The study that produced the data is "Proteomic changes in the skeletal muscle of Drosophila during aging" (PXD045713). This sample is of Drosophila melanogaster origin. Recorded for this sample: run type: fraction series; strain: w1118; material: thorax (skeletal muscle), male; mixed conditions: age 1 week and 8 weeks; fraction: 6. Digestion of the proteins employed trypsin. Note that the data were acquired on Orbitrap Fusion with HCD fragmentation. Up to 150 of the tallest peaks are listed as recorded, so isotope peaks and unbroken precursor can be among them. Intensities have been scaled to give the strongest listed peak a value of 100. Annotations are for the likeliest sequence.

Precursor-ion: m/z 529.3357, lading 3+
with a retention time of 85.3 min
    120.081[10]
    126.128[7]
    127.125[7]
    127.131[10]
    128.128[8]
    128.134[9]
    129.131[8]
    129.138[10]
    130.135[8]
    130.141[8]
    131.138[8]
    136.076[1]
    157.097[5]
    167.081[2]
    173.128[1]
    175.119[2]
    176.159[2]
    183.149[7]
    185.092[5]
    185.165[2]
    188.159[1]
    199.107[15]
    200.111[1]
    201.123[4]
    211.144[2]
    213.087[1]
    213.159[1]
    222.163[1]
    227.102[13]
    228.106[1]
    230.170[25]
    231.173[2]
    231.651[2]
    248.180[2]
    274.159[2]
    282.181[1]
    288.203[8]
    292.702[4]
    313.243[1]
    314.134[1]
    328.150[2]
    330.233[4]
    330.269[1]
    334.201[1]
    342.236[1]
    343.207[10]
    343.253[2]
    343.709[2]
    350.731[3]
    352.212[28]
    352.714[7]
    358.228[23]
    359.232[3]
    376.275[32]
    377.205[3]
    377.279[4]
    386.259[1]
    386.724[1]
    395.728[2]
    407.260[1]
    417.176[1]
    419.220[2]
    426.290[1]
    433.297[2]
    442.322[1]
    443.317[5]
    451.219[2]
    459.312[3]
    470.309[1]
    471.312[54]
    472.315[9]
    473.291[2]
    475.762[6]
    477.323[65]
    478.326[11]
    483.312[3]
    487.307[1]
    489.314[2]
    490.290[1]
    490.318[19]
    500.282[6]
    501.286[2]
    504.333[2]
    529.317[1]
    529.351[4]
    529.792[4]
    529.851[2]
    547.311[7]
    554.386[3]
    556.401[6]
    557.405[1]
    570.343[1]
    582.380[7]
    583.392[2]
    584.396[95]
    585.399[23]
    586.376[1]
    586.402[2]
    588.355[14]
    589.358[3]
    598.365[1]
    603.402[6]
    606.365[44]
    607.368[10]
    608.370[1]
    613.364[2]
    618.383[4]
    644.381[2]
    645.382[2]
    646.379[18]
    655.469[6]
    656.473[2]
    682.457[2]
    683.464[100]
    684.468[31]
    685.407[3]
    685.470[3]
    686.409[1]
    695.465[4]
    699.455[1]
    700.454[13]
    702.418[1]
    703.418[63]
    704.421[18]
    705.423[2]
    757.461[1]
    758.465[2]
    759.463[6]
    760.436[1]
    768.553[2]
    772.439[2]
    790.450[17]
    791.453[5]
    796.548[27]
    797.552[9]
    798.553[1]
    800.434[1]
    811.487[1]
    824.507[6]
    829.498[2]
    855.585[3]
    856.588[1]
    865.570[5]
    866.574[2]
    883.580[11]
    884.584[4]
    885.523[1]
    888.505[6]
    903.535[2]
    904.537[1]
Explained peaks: 126.128 -> tag reporter, 127.125 -> tag reporter, 127.131 -> tag reporter, 128.128 -> tag reporter, 128.134 -> tag reporter, 129.131 -> tag reporter, 129.138 -> tag reporter, 130.135 -> tag reporter, 130.141 -> tag reporter, 131.138 -> tag reporter, 157.097 -> int. SP-CO, 167.081 -> int. SP-H2O, 173.128 -> int. LS-CO, 185.092 -> int. SP, 185.165 -> int. LV-CO, 199.107 -> int. PE-CO, 200.111 -> int. PE-CO iso1, 201.123 -> int. LS, 213.159 -> int. LV, 227.102 -> int. PE, 228.106 -> int. PE iso1, 230.170 -> whole tag, 231.173 -> whole tag iso1, 314.134 -> int. SPE, 328.150 -> int. PET, 330.233 -> a1, 343.207 -> y4-H2O 2+, 343.709 -> y4-H2O 2+ iso1, 352.212 -> y4 2+, 352.714 -> y4 2+ iso1, 358.228 -> b1, 359.232 -> b1 iso1, 376.275 -> y1, 377.279 -> y1 iso1, 386.724 -> y5-H2O 2+, 395.728 -> y5 2+, 443.317 -> a2, 459.312 -> y2-H2O, 471.312 -> b2, 472.315 -> b2 iso1, 477.323 -> y2, 478.326 -> y2 iso1, 556.401 -> a3, 557.405 -> a3 iso1, 584.396 -> b3, 585.399 -> b3 iso1, 586.402 -> b3 iso2, 588.355 -> y3-H2O, 589.358 -> y3-H2O iso1, 606.365 -> y3, 607.368 -> y3 iso1, 608.370 -> y3 iso2, 655.469 -> a4, 656.473 -> a4 iso1, 683.464 -> b4, 684.468 -> b4 iso1, 685.407 -> y4-H2O, 685.470 -> b4 iso2, 686.409 -> y4-H2O iso1, 703.418 -> y4, 704.421 -> y4 iso1, 705.423 -> y4 iso2, 768.553 -> a5, 772.439 -> y5-H2O, 790.450 -> y5, 791.453 -> y5 iso1, 796.548 -> b5, 797.552 -> b5 iso1, 798.553 -> b5 iso2, 855.585 -> a6, 856.588 -> a6 iso1, 865.570 -> b6-H2O, 866.574 -> b6-H2O iso1, 883.580 -> b6, 884.584 -> b6 iso1, 885.523 -> y6-H2O, 903.535 -> y6, 904.537 -> y6 iso1
Best candidate: (+229.16)-QLLVLSPETK(+229.16)
Est. probability: 0.99
Calculated monoisotopic mass: 1584.9856 Da; Error: -0.2 ppm; Bonds covered: 9 of 9; Protein: Ubiquitin conjugation factor E4 A (Ube4A, Q9U4F8); Location: 300-309; Neutral mass: 1584.985 Da